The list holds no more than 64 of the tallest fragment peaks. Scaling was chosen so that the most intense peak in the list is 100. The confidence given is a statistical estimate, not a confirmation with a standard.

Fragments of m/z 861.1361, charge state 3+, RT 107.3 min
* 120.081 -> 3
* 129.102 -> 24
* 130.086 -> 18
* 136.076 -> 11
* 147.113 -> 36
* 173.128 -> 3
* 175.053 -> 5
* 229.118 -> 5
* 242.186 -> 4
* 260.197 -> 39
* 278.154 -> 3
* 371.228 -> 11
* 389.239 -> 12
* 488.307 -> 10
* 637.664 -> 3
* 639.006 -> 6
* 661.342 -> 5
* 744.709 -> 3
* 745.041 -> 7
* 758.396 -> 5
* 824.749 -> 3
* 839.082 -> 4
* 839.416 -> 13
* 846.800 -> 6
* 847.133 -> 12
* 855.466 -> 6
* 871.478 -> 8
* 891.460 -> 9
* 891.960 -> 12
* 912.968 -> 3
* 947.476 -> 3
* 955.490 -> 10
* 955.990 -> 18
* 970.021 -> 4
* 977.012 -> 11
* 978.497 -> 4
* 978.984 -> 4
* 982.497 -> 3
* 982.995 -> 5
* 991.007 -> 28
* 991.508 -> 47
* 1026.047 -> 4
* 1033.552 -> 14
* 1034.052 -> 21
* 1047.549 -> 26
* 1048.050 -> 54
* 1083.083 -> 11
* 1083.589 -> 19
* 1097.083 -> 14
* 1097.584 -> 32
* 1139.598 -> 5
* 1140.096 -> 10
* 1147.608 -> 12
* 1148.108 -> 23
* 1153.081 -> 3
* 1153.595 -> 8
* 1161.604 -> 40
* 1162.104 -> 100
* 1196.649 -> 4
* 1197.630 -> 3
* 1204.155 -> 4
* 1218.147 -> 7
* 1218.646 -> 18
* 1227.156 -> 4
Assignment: [+43.0058]-MVRTINLYYNNRTVQAIVELK
Match confidence: 45%
Measured neutral mass: 2580.386 Da
Interpreted peaks:
129.102 → y1-H2O
130.086 → y1-NH3
136.076 → Y immonium
147.113 → y1
175.053 → b1
242.186 → y2-H2O
260.197 → y2
371.228 → y3-H2O
389.239 → y3
488.307 → y4
758.396 → b6
855.466 → prec-NH3³⁺
871.478 → b7
891.460 → b14²⁺
891.960 → b14²⁺ M+1
955.490 → b15²⁺
955.990 → b15²⁺ M+1
982.497 → b16-NH3²⁺
982.995 → b16-NH3²⁺ M+1
991.007 → b16²⁺
991.508 → b16²⁺ M+1
1047.549 → b17²⁺
1048.050 → b17²⁺ M+1
1097.083 → b18²⁺
1097.584 → b18²⁺ M+1
1153.081 → b19-NH3²⁺
1161.604 → b19²⁺
1162.104 → b19²⁺ M+1
1218.147 → b20²⁺
1218.646 → b20²⁺ M+1

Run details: Proteolytic enzyme: trypsin. The instrument in this experiment was Orbitrap Exploris 480; ions were fragmented by HCD.